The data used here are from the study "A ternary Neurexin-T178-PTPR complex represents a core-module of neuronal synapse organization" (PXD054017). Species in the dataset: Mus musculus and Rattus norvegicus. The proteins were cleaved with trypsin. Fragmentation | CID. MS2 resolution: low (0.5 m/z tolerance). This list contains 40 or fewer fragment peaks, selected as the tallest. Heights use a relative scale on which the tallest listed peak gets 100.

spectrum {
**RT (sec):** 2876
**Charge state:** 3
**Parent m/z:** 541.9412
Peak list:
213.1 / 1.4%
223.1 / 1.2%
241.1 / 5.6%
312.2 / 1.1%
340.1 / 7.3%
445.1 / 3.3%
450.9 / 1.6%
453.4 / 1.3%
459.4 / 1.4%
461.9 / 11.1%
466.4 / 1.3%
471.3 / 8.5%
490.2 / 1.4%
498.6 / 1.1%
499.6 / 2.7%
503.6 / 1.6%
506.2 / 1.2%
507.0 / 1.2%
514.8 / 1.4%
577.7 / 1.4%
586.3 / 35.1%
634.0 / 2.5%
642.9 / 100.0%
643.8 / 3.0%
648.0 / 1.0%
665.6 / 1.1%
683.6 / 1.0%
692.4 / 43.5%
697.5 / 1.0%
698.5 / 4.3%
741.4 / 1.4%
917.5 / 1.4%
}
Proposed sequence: [Formyl]-VLVLDDTNHERER
Estimated confidence: outside chance
Precursor neutral mass: 1622.802 Da
Fragment ions: 471.3 -> y7^2+, 586.3 -> y9^2+, 642.9 -> y10^2+, 692.4 -> y11^2+, 461.9 -> y11^3+, 499.6 -> y12^3+, 241.1 -> b2, 340.1 -> b3, 634.0 -> y10-H2O^2+